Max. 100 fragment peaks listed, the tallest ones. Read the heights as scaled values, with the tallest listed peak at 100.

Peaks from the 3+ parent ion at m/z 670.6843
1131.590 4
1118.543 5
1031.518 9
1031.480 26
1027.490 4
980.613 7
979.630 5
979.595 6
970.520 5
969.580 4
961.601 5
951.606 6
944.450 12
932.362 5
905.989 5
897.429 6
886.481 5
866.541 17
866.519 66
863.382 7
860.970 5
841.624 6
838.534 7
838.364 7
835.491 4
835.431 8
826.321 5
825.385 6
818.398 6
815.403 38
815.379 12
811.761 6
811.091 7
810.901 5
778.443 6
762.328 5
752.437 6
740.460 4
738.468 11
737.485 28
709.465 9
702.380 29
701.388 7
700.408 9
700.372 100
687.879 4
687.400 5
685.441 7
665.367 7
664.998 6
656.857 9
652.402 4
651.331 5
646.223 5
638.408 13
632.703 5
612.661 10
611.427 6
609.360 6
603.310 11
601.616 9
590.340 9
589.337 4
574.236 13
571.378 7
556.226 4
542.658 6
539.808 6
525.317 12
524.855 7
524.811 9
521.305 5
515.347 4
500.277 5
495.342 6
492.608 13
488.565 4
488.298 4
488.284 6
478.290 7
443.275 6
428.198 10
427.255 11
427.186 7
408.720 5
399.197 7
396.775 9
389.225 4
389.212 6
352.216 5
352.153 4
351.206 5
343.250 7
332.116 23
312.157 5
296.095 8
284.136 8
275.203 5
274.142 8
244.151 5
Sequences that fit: {"TIRPGLVELSEDPDVDVR": "99%"}
Mods: none | Mass error: -5.9 ppm | Explained intensity: 38% | Bond coverage: 11 of 17 | Residues whose order the peaks leave open: T1-G5, D16-R18
Peaks accounted for:
- y3, 389.21
- y4, 488.28
- y5, 603.31
- y6, 700.37
- y7, 815.38
- y8, 944.45
- y9, 1031.48
- b5, 525.32
- b6, 638.41
- b7, 737.49
- b8, 866.52
- b9, 979.60
- y7-H2O++, 399.20
- b9-H2O, 961.60
- b10-H2O++, 524.81
- b11-H2O++, 589.34
- a3, 343.25
- a9, 951.61
- int. PDV, 312.16
- int. DPDV, 427.19
- int. PGLVEL, 609.36

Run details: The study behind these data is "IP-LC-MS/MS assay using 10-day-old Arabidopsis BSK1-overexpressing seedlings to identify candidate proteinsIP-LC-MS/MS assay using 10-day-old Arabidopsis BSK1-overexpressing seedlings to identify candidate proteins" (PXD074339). Derived from Arabidopsis thaliana. The sample was digested using trypsin. Recorded with CID fragmentation (instrument: timsTOF Pro).